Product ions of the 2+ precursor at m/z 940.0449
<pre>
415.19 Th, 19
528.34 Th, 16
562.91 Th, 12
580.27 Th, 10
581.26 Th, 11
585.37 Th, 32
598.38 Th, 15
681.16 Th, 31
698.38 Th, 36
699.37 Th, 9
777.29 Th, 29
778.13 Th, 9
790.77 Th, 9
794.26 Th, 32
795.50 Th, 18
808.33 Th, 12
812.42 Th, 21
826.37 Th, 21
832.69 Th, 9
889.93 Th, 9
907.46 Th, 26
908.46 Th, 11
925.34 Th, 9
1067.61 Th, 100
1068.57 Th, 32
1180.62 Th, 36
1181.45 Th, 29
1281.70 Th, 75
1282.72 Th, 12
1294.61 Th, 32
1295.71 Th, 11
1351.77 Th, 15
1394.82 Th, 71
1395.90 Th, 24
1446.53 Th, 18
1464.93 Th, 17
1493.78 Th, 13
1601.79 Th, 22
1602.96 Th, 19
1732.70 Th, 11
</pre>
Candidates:
1. TNVAVLTILQQIGLHMK [confident]
Monoisotopic mass: 1878.0761 Da
Share of listed intensity explained: 79%
Observed mass: 1878.075 Da
Ions assigned:
415.19: y3
528.34: y4
580.27: b6-H2O
581.26: b6-NH3
585.37: y5
598.38: b6
698.38: y6
699.37: b7
812.42: b8
826.37: y7
832.69: y15++
907.46: b9-H2O
908.46: b9-H2O isotope
1067.61: y9
1068.57: y9 isotope
1180.62: y10
1181.45: y10 isotope
1281.70: y11
1282.72: y11 isotope
1294.61: b12
1295.71: b12 isotope
1351.77: b13
1394.82: y12
1395.90: y12 isotope
1464.93: b14
1493.78: y13
1601.79: b15
1602.96: b15 isotope

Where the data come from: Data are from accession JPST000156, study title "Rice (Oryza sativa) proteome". Sample from Oryza sativa. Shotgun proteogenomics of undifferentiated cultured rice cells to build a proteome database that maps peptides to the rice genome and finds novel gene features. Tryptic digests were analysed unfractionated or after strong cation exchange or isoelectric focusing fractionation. The sample: material: undifferentiated cultured cells; extract: tryptic digest. Peptides were produced with trypsin as the protease. These spectra were measured on LTQ Orbitrap. Fragment m/z values are accurate only to about 0.5.